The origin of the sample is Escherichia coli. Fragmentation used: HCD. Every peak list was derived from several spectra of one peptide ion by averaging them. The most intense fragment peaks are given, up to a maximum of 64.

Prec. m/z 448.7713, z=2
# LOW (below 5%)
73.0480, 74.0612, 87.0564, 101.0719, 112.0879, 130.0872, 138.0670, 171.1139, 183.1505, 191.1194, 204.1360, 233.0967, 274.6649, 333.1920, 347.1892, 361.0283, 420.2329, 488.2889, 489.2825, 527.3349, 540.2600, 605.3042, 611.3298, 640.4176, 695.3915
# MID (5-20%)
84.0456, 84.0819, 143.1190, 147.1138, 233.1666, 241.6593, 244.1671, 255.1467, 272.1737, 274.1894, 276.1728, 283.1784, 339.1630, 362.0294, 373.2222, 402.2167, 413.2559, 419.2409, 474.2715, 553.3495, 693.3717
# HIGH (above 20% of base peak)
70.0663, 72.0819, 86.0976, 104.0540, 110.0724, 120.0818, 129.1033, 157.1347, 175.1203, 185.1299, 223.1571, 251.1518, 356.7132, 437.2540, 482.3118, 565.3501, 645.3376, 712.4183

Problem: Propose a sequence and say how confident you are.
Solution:
1. ALFKYVR 99%

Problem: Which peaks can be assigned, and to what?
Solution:
m/z 72.0819: imm V
m/z 84.0819: imm K-17
m/z 86.0976: imm L/I
m/z 112.0879: imm R-17
m/z 120.0818: imm F
m/z 157.1347: a2
m/z 175.1203: y1
m/z 185.1299: b2
m/z 274.1894: y2
m/z 274.6649: y4-17^2+
m/z 276.1728: internal-FK
m/z 283.1784: y4^2+
m/z 356.7132: y5^2+
m/z 413.2559: y6^2+
m/z 419.2409: y3-18
m/z 437.2540: y3
m/z 565.3501: y4
m/z 695.3915: y5-17
m/z 712.4183: y5

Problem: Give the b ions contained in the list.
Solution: b2.

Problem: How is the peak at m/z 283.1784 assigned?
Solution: The annotation at m/z 283.1784 is y4^2+, which stands for the last 4 residues (KYVR), charge 2+.

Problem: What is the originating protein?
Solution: Inducible lysine decarboxylase (cadA, P0A9H3), residues 135 to 141.

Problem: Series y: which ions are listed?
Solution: y1, y2, y3, y4, y5 and y6.